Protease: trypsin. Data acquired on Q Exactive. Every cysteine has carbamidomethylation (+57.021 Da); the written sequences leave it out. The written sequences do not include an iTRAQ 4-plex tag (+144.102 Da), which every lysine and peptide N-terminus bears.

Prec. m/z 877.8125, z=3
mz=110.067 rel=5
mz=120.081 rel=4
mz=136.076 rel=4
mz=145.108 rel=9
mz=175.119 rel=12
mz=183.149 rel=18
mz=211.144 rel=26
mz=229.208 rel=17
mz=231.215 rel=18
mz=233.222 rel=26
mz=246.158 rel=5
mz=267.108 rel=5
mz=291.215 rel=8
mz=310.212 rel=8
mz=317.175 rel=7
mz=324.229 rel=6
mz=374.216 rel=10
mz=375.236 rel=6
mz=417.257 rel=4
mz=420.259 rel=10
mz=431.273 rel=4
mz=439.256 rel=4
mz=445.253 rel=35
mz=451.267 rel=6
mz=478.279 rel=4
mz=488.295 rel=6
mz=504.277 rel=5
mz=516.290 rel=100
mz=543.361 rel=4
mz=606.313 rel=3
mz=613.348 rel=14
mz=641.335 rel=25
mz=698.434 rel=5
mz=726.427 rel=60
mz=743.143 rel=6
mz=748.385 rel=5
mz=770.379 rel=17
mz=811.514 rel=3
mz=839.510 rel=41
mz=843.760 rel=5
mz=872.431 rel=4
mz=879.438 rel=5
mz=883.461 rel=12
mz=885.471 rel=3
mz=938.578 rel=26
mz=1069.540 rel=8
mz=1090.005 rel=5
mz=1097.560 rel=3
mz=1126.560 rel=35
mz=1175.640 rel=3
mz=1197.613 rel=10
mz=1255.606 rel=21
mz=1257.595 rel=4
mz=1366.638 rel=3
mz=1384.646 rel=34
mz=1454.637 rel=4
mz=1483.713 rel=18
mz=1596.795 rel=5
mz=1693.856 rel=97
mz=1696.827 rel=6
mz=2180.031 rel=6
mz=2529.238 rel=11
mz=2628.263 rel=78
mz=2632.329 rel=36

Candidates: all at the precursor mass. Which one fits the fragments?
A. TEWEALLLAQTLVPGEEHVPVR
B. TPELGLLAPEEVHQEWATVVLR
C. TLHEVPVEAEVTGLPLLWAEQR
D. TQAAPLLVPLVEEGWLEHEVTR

Answer D: TQAAPLLVPLVEEGWLEHEVTR. b and y ions matched in the spectrum: 2 for A, 2 for B, 2 for C and 21 for D.

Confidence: 99%
Peak assignments: 145.108 [tag ion], 175.119 [y1], 183.149 [internal-PL-CO], 211.144 [internal-PL], 246.158 [b1], 267.108 [internal-EH], 310.212 [internal-LVP], 324.229 [internal-PLL], 374.216 [b2], 375.236 [y3], 417.257 [a3], 439.256 [internal-PLVE], 445.253 [b3], 488.295 [a4], 504.277 [y4], 516.290 [b4], 613.348 [b5], 641.335 [y5], 698.434 [a6], 726.427 [b6], 770.379 [y6], 811.514 [a7], 839.510 [b7], 883.461 [y7], 938.578 [b8], 1069.540 [y8], 1126.560 [y9], 1255.606 [y10], 1366.638 [y11-H2O], 1384.646 [y11], 1483.713 [y12], 1596.795 [y13], 1693.856 [y14]